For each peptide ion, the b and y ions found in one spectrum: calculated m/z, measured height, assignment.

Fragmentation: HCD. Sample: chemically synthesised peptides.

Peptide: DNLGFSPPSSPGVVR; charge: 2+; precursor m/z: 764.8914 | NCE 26
175.119	0.05 (y(1))
230.077	0.22 (b(2))
274.187	0.03 (y(2))
343.161	0.06 (b(3))
400.183	0.09 (b(4))
448.253	0.22 (y(9)^2)
491.769	0.03 (y(10)^2)
527.330	0.09 (y(5))
547.251	0.09 (b(5))
634.283	0.13 (b(6))
650.356	0.04 (y(13)^2)
798.447	0.13 (y(8))
895.500	1.00 (y(9))
982.532	0.57 (y(10))
1129.600	0.13 (y(11))
1186.621	0.26 (y(12))

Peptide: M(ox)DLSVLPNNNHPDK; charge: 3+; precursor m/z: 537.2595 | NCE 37
147.113	0.22 (y(1))
262.140	0.16 (y(2))
263.070	0.53 (b(2))
359.193	0.50 (y(3))
376.154	0.67 (b(3))
463.186	0.17 (b(4))
468.220	0.78 (y(8)^2)
496.251	0.13 (y(4))
524.762	0.13 (y(9)^2)
610.294	0.10 (y(5))
724.337	0.18 (y(6))
838.380	0.35 (y(7))
935.433	1.00 (y(8))
1048.517	0.11 (y(9))

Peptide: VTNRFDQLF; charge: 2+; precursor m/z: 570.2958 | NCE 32
166.086	0.36 (y(1))
201.123	0.07 (b(2))
279.170	0.12 (y(2))
367.185	0.04 (b(6)^2)
431.214	0.08 (b(7)^2)
471.267	0.07 (b(4))
487.756	0.02 (b(8)^2)
618.336	0.03 (b(5))
733.363	0.50 (b(6))
861.421	1.00 (b(7))
939.468	0.11 (y(7))
974.505	0.20 (b(8))
1040.516	0.08 (y(8))

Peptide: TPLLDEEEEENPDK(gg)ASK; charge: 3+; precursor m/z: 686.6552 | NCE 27
147.113	0.15 (y(1))
199.108	0.07 (b(2))
234.145	0.13 (y(2))
305.182	0.12 (y(3))
312.192	0.13 (b(3))
380.203	0.58 (y(6)^2)
425.276	0.10 (b(4))
437.225	0.09 (y(7)^2)
540.303	0.12 (b(5))
547.320	0.15 (y(4))
662.347	0.15 (y(5))
669.345	0.21 (b(6))
759.400	1.00 (y(6))
759.831	0.07 (y(12)^2)
798.388	0.32 (b(7))
817.345	0.08 (y(13)^2)
873.442	0.30 (y(7))
873.887	0.10 (y(14)^2)
927.431	0.37 (b(8))
930.429	0.13 (y(15)^2)
1002.485	0.10 (y(8))
1056.473	0.29 (b(9))
1131.528	0.11 (y(9))
1185.516	0.18 (b(10))

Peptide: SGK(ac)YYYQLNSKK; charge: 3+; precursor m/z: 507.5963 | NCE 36
145.061	0.09 (b(2))
147.113	0.10 (y(1))
275.208	0.12 (y(2))
295.187	0.02 (y(5)^2)
315.166	1.00 (b(3))
362.240	0.16 (y(3))
440.748	0.04 (y(7)^2)
476.283	0.34 (y(4))
478.230	0.26 (b(4))
522.280	0.05 (y(8)^2)
589.367	0.42 (y(5))
603.811	0.05 (y(9)^2)
641.293	0.19 (b(5))
717.425	0.21 (y(6))
804.356	0.03 (b(6))
880.489	0.29 (y(7))
1043.552	0.14 (y(8))
1206.615	0.05 (y(9))

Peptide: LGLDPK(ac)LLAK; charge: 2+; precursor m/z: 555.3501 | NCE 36
147.113	0.06 (y(1))
171.113	0.24 (b(2))
218.150	0.08 (y(2))
284.197	0.08 (b(3))
331.234	0.07 (y(3))
356.242	0.27 (y(6)^2)
399.224	0.11 (b(4))
413.755	0.03 (y(7)^2)
444.318	0.14 (y(4))
496.277	0.11 (b(5))
614.424	0.07 (y(5))
666.382	0.06 (b(6))
711.476	1.00 (y(6))
779.466	0.05 (b(7))
826.503	0.26 (y(7))
939.587	0.06 (y(8))
996.609	0.24 (y(9))

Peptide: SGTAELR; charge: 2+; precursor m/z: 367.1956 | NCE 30
145.061	0.20 (b(2))
175.119	0.24 (y(1))
244.645	0.06 (y(4)^2)
246.108	0.07 (b(3))
288.203	0.63 (y(2))
295.169	0.03 (y(5)^2)
417.246	0.66 (y(3))
488.283	1.00 (y(4))
589.330	0.40 (y(5))
646.352	0.27 (y(6))